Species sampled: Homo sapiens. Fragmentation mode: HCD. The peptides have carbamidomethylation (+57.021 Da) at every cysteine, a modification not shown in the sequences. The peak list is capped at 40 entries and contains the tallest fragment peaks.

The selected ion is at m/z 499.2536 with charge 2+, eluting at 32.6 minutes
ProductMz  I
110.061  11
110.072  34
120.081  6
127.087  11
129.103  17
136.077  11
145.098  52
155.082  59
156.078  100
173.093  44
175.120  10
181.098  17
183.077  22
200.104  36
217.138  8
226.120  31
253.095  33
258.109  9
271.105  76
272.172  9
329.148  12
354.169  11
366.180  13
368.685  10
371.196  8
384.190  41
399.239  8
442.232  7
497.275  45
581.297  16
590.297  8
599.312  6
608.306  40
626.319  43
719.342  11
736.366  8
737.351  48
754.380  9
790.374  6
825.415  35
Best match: ATAQELLDH, very high, 99%
Modifications: none
Elemental formula: C42H68N12O16
Theoretical neutral mass: 996.4876 Da
Precursor mass error: +5.0 ppm
Matched intensity: 81%
Backbone bonds with an ion: 7 of 8
Organism: Homo sapiens
Interpreted peaks: 110.072 -> H immonium, 145.098 -> a2, 155.082 -> b2-H2O, 156.078 -> y1, 173.093 -> b2, 200.104 -> int. AQ, 226.120 -> b3-H2O, 253.095 -> y2-H2O, 258.109 -> int. QE, 271.105 -> y2, 329.148 -> int. AQE, 366.180 -> y3-H2O, 368.685 -> y6-H2O²⁺, 371.196 -> int. QEL, 384.190 -> y3, 442.232 -> int. AQEL, 497.275 -> y4, 608.306 -> y5-H2O, 626.319 -> y5, 736.366 -> y6-H2O, 737.351 -> y6-NH3, 754.380 -> y6, 825.415 -> y7